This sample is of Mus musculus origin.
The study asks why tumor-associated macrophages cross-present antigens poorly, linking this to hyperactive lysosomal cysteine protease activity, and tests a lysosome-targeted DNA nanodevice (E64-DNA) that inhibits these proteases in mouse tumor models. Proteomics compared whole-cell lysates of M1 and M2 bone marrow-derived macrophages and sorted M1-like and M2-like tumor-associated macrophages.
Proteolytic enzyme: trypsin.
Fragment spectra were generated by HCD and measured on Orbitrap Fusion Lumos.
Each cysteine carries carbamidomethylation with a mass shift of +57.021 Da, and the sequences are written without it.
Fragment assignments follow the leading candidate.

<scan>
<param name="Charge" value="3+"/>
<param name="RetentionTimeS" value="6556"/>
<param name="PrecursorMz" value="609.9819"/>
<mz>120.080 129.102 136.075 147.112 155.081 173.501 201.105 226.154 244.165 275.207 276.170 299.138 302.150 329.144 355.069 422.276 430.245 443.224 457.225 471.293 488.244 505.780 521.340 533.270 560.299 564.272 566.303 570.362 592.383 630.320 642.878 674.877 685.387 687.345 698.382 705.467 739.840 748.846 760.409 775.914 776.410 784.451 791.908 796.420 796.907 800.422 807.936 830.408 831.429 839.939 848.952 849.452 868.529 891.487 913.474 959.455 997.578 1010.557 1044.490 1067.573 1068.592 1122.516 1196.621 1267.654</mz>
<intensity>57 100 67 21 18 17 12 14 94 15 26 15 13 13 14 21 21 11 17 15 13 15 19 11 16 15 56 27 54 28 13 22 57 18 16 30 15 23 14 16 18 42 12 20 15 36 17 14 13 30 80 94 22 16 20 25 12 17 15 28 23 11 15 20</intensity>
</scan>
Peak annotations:
147.112,y1
244.165,y2
471.293,y4
570.362,y5
685.387,y6
784.451,y7
1010.557,y9
505.780,y9++
1067.573,y10
1196.621,y11
1267.654,y12
698.382,y13++
800.422,y15++
848.952,y16++
566.303,y16+++
1044.490,b10
129.102,y1-H2O
226.154,y2-H2O
791.908,y15-NH3++
839.939,y16-H2O++
201.105,a2
302.150,int. PGF
329.144,int. DVN
430.245,int. PGFK
630.320,int. PGFKAE
120.080,F immonium
849.452,y16++ M+1
Ranking:
* MPGFKAEGPEVDVNLPK	very high, 99%
Precursor mass error: +0.1 ppm
Bond coverage: 13 of 16
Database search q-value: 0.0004
Protein's organism: Mus musculus